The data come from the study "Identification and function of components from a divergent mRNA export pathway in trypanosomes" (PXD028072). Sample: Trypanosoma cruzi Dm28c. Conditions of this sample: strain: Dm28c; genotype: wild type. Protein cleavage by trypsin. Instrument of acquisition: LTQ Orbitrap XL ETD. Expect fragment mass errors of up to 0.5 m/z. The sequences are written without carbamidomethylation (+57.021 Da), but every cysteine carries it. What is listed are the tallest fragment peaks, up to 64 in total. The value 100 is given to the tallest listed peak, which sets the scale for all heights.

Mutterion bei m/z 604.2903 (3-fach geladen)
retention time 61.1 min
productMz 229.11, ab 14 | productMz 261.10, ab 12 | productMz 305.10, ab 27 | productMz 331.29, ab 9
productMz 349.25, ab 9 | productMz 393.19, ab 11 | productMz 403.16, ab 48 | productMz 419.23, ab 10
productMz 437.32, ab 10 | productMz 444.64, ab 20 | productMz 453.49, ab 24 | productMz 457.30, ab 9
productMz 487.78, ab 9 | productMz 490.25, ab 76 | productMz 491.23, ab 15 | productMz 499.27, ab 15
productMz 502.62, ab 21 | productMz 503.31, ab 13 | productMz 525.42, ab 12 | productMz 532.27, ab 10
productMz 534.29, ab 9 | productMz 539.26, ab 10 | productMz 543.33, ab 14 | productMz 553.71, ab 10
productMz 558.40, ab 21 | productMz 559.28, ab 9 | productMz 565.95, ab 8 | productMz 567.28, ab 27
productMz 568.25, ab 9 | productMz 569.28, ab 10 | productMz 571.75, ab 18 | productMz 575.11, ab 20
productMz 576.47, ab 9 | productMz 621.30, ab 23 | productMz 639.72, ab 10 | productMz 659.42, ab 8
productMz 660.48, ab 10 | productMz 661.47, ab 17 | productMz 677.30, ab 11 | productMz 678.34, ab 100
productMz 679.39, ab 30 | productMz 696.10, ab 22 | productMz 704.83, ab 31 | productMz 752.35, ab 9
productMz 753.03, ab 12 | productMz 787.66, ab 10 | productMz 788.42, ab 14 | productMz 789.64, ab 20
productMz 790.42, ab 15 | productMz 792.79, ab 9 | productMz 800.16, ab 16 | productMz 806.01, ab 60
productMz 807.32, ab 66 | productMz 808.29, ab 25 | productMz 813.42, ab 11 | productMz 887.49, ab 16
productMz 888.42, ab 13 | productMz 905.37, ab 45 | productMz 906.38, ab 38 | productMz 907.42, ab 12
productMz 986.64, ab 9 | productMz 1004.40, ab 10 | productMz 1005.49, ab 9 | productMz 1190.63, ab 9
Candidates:
1. TMTTELEVVEGMSIDR (confidence 99%)
Formula: C74H127N19O29S2
Calculated monoisotopic mass: 1809.8489 Da
Matched intensity: 50%
Cleavages seen: 8 of 15
Neutral mass: 1809.849 Da
Order not shown by the fragments: T1-L6, I14-R16
Fragment assignments:
  403.16 y3+
  453.49 b8++ or y8++
  490.25 y4+
  491.23 y4+ M+1
  502.62 b9++
  503.31 y9++
  558.40 b10-H2O++
  567.28 b10++
  621.30 y5+
  661.47 b12++
  677.30 b6+
  678.34 y6+
  679.39 y6+ M+1
  704.83 b13++
  752.35 b14-H2O++
  807.32 y7+
  808.29 y7+ M+1
  905.37 b8+
  1004.40 b9+
  1190.63 b11+